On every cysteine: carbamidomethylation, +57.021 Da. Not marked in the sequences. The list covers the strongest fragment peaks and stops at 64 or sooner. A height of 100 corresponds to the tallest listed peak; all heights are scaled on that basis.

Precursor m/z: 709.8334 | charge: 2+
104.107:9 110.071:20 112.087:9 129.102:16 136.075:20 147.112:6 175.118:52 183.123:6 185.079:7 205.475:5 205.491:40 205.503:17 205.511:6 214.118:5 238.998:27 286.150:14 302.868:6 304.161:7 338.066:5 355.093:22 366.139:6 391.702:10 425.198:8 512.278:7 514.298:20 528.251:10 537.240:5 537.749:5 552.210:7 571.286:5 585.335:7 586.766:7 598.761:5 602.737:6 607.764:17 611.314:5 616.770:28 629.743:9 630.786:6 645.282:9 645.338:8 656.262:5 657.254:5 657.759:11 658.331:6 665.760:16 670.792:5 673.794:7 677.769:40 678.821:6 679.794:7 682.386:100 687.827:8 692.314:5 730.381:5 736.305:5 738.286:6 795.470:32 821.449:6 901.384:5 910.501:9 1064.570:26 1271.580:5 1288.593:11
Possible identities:
  VNNKDLPAPIER with an iron(III) ion in place of three protons (+52.911 Da); the site is not settled (strong)
Observed mass: 1417.652 Da
Explained peaks:
175.118 y1+ +R
304.161 y2+ +E
514.298 y4+ +PI
585.335 y5+ +A
682.386 y6+ +P
795.470 y7+ +L
214.118 b2+ +VN
286.150 y2-H2O+
112.087 Imm-R-NH3

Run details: The sample was prepared from Mus musculus. Conditions of this sample: genotype: wild type; treatment: anti-MCCA antibody pull-down. The peptides come from proteins digested with trypsin. Instrument = Q Exactive; fragmentation = HCD.